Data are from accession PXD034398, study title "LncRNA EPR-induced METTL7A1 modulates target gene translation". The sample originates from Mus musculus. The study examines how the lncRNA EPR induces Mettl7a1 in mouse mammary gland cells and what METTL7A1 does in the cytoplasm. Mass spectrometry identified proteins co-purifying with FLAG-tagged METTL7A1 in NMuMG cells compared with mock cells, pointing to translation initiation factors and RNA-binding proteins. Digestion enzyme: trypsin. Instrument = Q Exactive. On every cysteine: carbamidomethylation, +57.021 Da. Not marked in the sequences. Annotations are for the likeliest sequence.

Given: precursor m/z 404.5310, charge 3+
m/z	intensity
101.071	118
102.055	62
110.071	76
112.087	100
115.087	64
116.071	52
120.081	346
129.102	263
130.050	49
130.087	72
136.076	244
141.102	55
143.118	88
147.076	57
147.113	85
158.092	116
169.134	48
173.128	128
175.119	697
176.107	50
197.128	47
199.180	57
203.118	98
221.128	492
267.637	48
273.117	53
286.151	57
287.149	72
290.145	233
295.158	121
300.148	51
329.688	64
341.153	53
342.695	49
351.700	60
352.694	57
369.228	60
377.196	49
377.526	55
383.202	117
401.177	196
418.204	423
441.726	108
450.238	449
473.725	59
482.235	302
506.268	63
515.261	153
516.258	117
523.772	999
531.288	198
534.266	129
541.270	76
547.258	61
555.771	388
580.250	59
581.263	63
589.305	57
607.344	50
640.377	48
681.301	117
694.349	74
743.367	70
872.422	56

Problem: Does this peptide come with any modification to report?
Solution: Yes (oxidation on M5).

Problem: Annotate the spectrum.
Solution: y1+ +R = 175.119, y2+ +D = 290.145, y3+ +Q = 418.204, y4+ +L = 531.288, y7++ +REM[Oxidation] = 482.235, y8++ +F = 555.771, b3++ +TFR = 203.118, b4+ +E = 534.266, b4++ = 267.637, b5+ +M[Oxidation] = 681.301, b5++ = 341.153, y1-NH3+ = 158.092, y2-NH3+ = 273.117, y3-NH3+ = 401.177, y6-CH4SO+ = 743.367, y7-CH4SO++ = 450.238, y7-NH3++ = 473.725, y8-CH4SO++ = 523.772, y8-NH3++ = 547.258, b4-H2O+ = 516.258, a2+ = 221.128, a4+ = 506.268, prec-CH4SO+++ = 383.202, int(RE) = 286.151, int(FREM[Oxidation]) = 580.250, immonium Q = 101.071, immonium E = 102.055, immonium R-NH3 = 112.087, immonium F = 120.081

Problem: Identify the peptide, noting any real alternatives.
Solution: TFREM[Oxidation]LQDR
Confidence: 0.99
Lower-ranked matches: none

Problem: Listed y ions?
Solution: y1, y2, y3, y4, y7 and y8.

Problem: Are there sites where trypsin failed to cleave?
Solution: The missed-cleavage count is 1, with no cut after R3.